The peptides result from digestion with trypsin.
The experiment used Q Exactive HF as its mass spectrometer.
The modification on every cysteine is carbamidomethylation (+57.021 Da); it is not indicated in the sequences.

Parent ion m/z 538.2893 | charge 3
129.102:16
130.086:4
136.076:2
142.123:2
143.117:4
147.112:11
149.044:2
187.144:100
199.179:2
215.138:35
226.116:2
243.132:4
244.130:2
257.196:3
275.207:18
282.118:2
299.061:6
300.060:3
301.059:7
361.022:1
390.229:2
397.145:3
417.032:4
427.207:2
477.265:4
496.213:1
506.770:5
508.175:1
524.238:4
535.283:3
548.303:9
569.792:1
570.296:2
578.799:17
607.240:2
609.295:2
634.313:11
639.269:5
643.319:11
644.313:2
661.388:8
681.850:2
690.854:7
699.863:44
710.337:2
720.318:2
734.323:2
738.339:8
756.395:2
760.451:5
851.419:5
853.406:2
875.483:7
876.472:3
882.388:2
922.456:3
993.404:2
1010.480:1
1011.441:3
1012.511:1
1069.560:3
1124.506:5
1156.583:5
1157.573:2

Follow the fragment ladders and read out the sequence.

The neutral mass calculated from the precursor m/z 538.2893 and charge 3+ is 1611.846 Da.

y series, C-terminal residue first, counted from water plus a proton (19.018):
y1 147.112: +128.094 = K
y2 275.207: +128.095 = K
y3 390.229: +115.022 = D
y4 477.265: +87.036 = S
y5 548.303: +71.038 = A
y6 661.388: +113.085 = L/I
y7 760.451: +99.063 = V
y8 875.483: +115.032 = D
y10 1069.560: +194.077 = perhaps G + H (order unknown)
y11 1156.583: +87.023 = S
Remainder from the last y ion to MH+: 456.27 = an unread stretch

b series from the N-terminal end, starting value H+ (1.007):
b2 215.138: +214.131 = perhaps L/I + T (order unknown)
b? 853.406: +638.268 = an unread stretch

The complement of y 1156.583 lies 242.14 from b 215.138: perhaps E + L/I, or K + N (order unknown)

Together the steps give [gap 214.131][gap 242.14]S[gap 194.077]DVLASDKK, with each open stretch written as its mass. Any L could be I.

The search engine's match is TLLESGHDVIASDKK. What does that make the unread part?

214.131 Da is TL, whose residues add up to 214.132.
242.14 Da is LE, whose residues add up to 242.127.
194.077 Da is GH, whose residues add up to 194.080.
Peptide mass: 1611.847 Da (calculated).

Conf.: secure
Ions assigned:
* 129.102 = y1-H2O
* 130.086 = y1-NH3
* 147.112 = y1
* 187.144 = a2
* 215.138 = b2
* 243.132 = int LE
* 244.130 = int DK
* 257.196 = y2-H2O
* 275.207 = y2
* 282.118 = int SGH
* 390.229 = y3
* 397.145 = int SGHD
* 427.207 = b8(2+)
* 477.265 = y4
* 506.770 = y9(2+)
* 535.283 = y10(2+)
* 548.303 = y5
* 569.792 = y11-H2O(2+)
* 578.799 = y11(2+)
* 634.313 = y12-H2O(2+)
* 643.319 = y12(2+)
* 661.388 = y6
* 690.854 = y13-H2O(2+)
* 699.863 = y13(2+)
* 760.451 = y7
* 853.406 = b8
* 875.483 = y8
* 1069.560 = y10
* 1156.583 = y11